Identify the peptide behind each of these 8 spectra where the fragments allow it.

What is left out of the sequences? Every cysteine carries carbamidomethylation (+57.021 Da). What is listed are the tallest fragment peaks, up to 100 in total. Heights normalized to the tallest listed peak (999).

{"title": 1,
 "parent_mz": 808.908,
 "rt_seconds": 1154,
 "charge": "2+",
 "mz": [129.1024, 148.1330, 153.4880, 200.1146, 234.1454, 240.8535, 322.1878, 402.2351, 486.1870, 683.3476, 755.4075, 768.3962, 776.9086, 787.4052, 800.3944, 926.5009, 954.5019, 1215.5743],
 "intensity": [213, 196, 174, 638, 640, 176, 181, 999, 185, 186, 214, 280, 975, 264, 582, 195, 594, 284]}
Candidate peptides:
- (carb)-RPISADSAIM(ox)NPASK: 0.35
Peaks accounted for:
234.15: y(2)+
402.24: y(4)+
200.11: b(1)+
683.35: b(6)+
954.50: b(9)+
1215.57: b(11)+
129.10: y(1)-H2O+
926.50: a(9)+
776.91: precursor-CH4SO++
800.39: precursor-NH3++

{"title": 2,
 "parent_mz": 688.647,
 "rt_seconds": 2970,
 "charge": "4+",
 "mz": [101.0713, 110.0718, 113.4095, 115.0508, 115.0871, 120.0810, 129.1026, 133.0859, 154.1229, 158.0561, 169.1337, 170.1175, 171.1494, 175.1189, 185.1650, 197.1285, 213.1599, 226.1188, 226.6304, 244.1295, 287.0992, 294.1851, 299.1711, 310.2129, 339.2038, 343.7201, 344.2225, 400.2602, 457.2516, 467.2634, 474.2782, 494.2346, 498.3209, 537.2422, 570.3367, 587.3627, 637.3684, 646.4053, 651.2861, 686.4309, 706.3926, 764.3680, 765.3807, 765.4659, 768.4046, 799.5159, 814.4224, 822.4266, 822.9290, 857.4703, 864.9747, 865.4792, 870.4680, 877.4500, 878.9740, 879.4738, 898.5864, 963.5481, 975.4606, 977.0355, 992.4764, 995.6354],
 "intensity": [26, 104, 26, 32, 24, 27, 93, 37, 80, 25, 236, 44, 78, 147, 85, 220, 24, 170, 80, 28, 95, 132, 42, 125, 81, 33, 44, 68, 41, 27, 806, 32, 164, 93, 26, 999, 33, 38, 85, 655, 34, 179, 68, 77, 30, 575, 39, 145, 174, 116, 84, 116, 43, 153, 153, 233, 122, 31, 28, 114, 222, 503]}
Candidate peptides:
- (carb)-NELHNLLDKPQLQGIPVLVLGNKR: 0.90
Peaks accounted for:
175.12: y(1)+
474.28: y(4)+
587.36: y(5)+
294.19: y(5)++
686.43: y(6)+
343.72: y(6)++
799.52: y(7)+
400.26: y(7)++
898.59: y(8)+
995.64: y(9)+
498.32: y(9)++
158.06: b(1)+
287.10: b(2)+
537.24: b(4)+
651.29: b(5)+
764.37: b(6)+
877.45: b(7)+
992.48: b(8)+
822.43: b(14)++
878.97: b(15)++
977.04: b(17)++
457.25: y(4)-NH3+
570.34: y(5)-NH3+
975.46: b(8)-NH3+
169.13: int. PV-CO
185.17: int. VL-CO
197.13: int. PV
213.16: int. VL
226.12: int. PQ
244.13: int. DK
299.17: int. LQG
310.21: int. IPV
339.20: int. PQL
467.26: int. PQLQ
494.23: int. ELHN
637.37: int. PQLQGI
101.07: imm(Q)
110.07: imm(H)
822.93: b(14)++ isotope
879.47: b(15)++ isotope

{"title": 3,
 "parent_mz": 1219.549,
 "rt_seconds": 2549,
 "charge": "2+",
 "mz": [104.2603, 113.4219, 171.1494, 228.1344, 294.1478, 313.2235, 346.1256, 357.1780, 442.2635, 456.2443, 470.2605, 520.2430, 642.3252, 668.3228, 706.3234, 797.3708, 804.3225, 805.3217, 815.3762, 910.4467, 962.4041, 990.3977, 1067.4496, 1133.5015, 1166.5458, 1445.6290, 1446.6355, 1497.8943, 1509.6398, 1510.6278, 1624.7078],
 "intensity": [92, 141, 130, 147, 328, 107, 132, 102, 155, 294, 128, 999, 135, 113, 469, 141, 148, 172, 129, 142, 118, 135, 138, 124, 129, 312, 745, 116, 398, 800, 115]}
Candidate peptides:
- GLGLESEELPSQMSSADWPEM(ox)K selected as M+1: 0.90
Peaks accounted for:
294.15: y(2)+
520.24: y(4)+
706.32: y(5)+
1509.64: y(13)+
228.13: b(3)+
470.26: b(5)+
815.38: b(8)+
456.24: y(4)-CH4SO+
642.33: y(5)-CH4SO+
804.32: y(6)-NH3+
1445.63: y(13)-CH4SO+
668.32: b(7)-H2O+
797.37: b(8)-H2O+
910.45: b(9)-H2O+
442.26: a(5)+
346.13: int. ESE
805.32: y(6)-NH3+ isotope
1446.64: y(13)-CH4SO+ isotope

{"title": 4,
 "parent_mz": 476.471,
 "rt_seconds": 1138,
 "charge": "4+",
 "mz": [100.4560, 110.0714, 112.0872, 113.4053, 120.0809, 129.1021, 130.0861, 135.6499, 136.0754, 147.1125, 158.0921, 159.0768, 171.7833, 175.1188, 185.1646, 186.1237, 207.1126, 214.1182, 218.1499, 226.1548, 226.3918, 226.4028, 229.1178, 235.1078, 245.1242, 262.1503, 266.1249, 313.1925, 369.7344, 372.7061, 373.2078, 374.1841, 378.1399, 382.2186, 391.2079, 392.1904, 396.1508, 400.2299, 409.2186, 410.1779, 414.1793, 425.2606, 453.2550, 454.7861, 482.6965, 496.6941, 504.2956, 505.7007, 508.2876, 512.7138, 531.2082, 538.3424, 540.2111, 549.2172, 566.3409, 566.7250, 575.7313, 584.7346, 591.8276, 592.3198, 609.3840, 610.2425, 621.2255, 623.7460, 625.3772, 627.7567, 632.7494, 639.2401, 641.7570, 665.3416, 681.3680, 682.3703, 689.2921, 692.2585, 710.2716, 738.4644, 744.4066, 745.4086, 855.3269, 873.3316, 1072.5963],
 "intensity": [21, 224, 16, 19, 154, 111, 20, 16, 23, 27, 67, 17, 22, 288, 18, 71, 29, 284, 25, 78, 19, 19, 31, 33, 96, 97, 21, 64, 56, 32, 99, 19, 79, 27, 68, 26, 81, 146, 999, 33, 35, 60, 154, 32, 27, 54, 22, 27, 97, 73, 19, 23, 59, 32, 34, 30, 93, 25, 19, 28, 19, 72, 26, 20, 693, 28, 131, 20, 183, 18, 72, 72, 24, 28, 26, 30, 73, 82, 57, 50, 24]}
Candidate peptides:
- EEHQDAYHSANLVFSR: 0.90
Peaks accounted for:
175.12: y(1)+
262.15: y(2)+
409.22: y(3)+
508.29: y(4)+
396.15: b(3)+
639.24: b(5)+
710.27: b(6)+
873.33: b(7)+
505.70: b(8)++
549.22: b(9)++
584.73: b(10)++
641.76: b(11)++
158.09: y(1)-NH3+
245.12: y(2)-NH3+
391.21: y(3)-H2O+
392.19: y(3)-NH3+
378.14: b(3)-H2O+
621.23: b(5)-H2O+
692.26: b(6)-H2O+
855.33: b(7)-H2O+
496.69: b(8)-H2O++
540.21: b(9)-H2O++
575.73: b(10)-H2O++
632.75: b(11)-H2O++
689.29: b(12)-H2O++
159.08: int. SA
207.11: int. AY-CO
235.11: int. AY
266.12: int. HQ
410.18: int. HSAN
110.07: imm(H)
112.09: imm(R-NH3)
120.08: imm(F)
136.08: imm(Y)

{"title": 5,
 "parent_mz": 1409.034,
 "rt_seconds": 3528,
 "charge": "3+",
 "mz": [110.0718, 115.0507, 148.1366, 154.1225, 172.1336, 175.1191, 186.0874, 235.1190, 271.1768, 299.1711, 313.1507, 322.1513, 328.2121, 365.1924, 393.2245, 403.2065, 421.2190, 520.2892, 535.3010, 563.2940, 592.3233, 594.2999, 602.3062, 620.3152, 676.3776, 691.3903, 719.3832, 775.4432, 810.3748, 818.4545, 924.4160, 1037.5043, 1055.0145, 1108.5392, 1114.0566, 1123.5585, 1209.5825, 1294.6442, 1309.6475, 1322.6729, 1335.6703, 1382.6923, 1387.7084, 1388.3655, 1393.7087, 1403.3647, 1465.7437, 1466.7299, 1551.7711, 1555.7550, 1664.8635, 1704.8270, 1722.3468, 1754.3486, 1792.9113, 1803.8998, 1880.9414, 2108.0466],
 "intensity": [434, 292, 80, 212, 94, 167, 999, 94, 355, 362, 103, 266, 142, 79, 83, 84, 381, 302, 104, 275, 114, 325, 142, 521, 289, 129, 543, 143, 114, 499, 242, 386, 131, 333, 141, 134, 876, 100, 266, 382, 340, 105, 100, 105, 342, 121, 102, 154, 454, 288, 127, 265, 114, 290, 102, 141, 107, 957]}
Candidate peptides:
- (carb)-AALPSHVVTM(ox)LDNFPTNLHPMSQLSAAITALNSESNFAR: 0.90
Peaks accounted for:
175.12: y(1)+
393.22: y(3)+
594.30: y(5)+
810.37: y(7)+
924.42: y(8)+
1037.50: y(9)+
1108.54: y(10)+
1209.58: y(11)+
1322.67: y(12)+
1393.71: y(13)+
1551.77: y(15)+
1664.86: y(16)+
1792.91: y(17)+
2108.05: y(20)+
1335.67: y(25)++
1309.65: y(36)+++
115.05: b(1)+
186.09: b(2)+
299.17: b(3)+
620.32: b(6)+
719.38: b(7)+
818.45: b(8)+
1294.64: b(12)+
1555.76: b(14)+
1114.06: y(21)-H2O++
602.31: b(6)-H2O+
1803.90: b(17)-CH4SO+
271.18: a(3)+
592.32: a(6)+
691.39: a(7)+
1387.71: precursor-CH4SO+++
1403.36: precursor-NH3+++
235.12: int. HP
313.15: int. PTN
322.15: int. PSH
365.19: int. NLH
421.22: int. PSHV
520.29: int. PSHVV
563.29: int. PTNLH
110.07: imm(H)

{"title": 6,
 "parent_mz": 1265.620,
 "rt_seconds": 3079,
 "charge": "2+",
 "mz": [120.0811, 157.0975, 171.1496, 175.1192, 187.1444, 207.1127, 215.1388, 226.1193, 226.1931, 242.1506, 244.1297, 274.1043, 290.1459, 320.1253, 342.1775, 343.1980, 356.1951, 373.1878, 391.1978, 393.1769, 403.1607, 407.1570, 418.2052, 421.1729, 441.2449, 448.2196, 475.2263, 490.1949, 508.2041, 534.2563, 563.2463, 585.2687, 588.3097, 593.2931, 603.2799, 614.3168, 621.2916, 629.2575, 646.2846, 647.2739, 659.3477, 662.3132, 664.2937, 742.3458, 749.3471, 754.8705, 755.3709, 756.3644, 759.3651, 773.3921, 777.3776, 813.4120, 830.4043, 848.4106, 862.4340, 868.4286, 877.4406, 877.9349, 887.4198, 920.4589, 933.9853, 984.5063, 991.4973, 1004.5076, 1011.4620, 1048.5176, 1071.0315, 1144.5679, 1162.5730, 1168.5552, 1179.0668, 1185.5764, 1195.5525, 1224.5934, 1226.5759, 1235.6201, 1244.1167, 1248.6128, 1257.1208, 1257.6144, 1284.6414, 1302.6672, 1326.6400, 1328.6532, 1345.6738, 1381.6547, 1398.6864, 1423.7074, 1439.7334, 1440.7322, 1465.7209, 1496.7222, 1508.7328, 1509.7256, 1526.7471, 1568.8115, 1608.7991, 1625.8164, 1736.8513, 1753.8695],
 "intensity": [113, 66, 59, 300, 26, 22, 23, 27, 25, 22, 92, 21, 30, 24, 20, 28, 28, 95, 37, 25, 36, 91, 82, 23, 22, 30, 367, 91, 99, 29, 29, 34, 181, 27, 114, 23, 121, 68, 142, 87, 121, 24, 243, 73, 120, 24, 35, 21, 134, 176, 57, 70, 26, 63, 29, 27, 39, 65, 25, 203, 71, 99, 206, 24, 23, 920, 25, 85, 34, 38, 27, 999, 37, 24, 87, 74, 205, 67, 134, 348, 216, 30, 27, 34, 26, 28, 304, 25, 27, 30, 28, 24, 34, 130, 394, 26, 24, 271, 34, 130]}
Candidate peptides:
- (carb)-LSFGDTLQVQNVHGAFNALGGADR: 0.85
Peaks accounted for:
175.12: y(1)+
290.15: y(2)+
418.21: y(4)+
475.23: y(5)+
588.31: y(6)+
659.35: y(7)+
773.39: y(8)+
920.46: y(9)+
991.50: y(10)+
1048.52: y(11)+
1185.58: y(12)+
593.29: y(12)++
1284.64: y(13)+
1398.69: y(14)+
1526.75: y(15)+
1625.82: y(16)+
813.41: y(16)++
1753.87: y(17)+
877.44: y(17)++
933.99: y(18)++
984.51: y(19)++
157.10: b(1)+
244.13: b(2)+
391.20: b(3)+
448.22: b(4)+
563.25: b(5)+
664.29: b(6)+
777.38: b(7)+
1004.51: b(9)+
1345.67: b(12)+
756.36: y(8)-NH3+
1168.56: y(12)-NH3+
1381.65: y(14)-NH3+
1508.73: y(15)-H2O+
1509.73: y(15)-NH3+
754.87: y(15)-H2O++
1608.80: y(16)-NH3+
1736.85: y(17)-NH3+
868.43: y(17)-H2O++
1179.07: y(23)-NH3++
226.12: b(2)-H2O+
373.19: b(3)-H2O+
646.28: b(6)-H2O+
759.37: b(7)-H2O+
887.42: b(8)-H2O+
1328.65: b(12)-NH3+
1465.72: b(13)-NH3+
1257.12: precursor-NH3++
187.14: int. TL-CO
215.14: int. TL
242.15: int. LQ
274.10: int. GDT
320.13: int. FGD
342.18: int. VQN
343.20: int. TLQ
356.20: int. QVQ
407.16: int. SFGD
421.17: int. FGDT
441.24: int. VQNV
120.08: imm(F)
755.37: y(15)-H2O++ isotope
877.93: y(17)++ isotope
1257.61: precursor-NH3++ isotope

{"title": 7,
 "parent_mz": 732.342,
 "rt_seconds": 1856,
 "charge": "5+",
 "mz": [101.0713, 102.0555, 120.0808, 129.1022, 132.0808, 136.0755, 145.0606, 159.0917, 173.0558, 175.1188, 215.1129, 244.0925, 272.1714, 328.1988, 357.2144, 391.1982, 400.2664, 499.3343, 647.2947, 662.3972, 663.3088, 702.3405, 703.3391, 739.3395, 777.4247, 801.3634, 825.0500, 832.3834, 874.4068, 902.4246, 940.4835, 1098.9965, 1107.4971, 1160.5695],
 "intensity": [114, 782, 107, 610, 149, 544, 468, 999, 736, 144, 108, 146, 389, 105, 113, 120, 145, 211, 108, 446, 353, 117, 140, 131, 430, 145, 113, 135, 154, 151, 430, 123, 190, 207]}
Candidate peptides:
- (carb)-EAQKYPNAELAWCQEEHKNQGYYDYVKPR: 0.40
Peaks accounted for:
175.12: y(1)+
272.17: y(2)+
400.27: y(3)+
499.33: y(4)+
662.40: y(5)+
777.42: y(6)+
940.48: y(7)+
1160.57: y(9)+
1107.50: y(17)++
173.06: b(1)+
244.09: b(2)+
663.31: b(5)+
874.41: b(7)+
1099.00: y(17)-NH3++
145.06: a(1)+
328.20: int. AQK
101.07: imm(Q)
102.06: imm(E)
136.08: imm(Y)
159.09: imm(W)

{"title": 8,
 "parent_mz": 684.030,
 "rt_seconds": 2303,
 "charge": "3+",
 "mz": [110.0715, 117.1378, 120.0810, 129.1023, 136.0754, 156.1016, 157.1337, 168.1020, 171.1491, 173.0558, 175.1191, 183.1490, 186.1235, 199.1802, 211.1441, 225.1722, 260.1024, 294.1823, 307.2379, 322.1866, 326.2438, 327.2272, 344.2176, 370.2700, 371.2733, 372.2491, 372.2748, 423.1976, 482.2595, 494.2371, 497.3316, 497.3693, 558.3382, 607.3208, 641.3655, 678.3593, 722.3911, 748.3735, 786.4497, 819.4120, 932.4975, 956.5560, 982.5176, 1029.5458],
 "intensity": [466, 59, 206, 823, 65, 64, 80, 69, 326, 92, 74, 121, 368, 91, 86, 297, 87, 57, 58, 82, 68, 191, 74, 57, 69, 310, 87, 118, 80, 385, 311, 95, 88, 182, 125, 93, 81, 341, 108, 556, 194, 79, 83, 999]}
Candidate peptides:
- (carb)-EIHALASAGKPLASWTAQR: 0.85
Peaks accounted for:
175.12: y(1)+
748.37: y(6)+
819.41: y(7)+
932.50: y(8)+
1029.55: y(9)+
722.39: y(14)++
173.06: b(1)+
423.20: b(3)+
494.24: b(4)+
607.32: b(5)+
678.36: b(6)+
183.15: int. PL-CO
186.12: int. GK
211.14: int. PL
322.19: int. IHA
110.07: imm(H)

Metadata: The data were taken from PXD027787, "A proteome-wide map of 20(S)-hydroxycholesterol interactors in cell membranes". This one is from Mus musculus. The sample: strain: NIH3T3; material: cell lysate; extract: biotinylated 20(S)-hydroxycholesterol probe pulldown. Digestion enzyme: trypsin. Fragmentation used: HCD.